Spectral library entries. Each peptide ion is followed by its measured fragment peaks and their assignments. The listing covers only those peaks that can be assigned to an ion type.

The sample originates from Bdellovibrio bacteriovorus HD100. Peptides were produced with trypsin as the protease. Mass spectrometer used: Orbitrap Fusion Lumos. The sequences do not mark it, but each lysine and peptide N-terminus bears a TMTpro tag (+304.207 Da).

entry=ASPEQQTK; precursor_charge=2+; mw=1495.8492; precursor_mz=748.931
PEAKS
305.214=0.272 intact tag
348.256=0.182 a1
376.251=0.776 b1
435.288=0.135 a2
445.273=0.065 b2-18
451.320=0.497 y1
463.283=0.838 b2
517.792=0.065 y6^2+
552.367=0.520 y2
661.385=0.075 a4
663.399=0.091 y3-17
680.426=0.311 y3
689.378=0.337 b4
739.925=0.175 precursor-18^2+
740.418=0.242 precursor-17^2+
789.444=0.076 a5
791.459=0.112 y4-17
808.483=0.282 y4
817.437=0.336 b5
917.506=0.082 a6
937.524=0.090 y5
945.495=0.338 b6
1034.579=1.000 y6
1046.543=0.197 b7
1121.612=0.503 y7
END
Posterior probability: 99%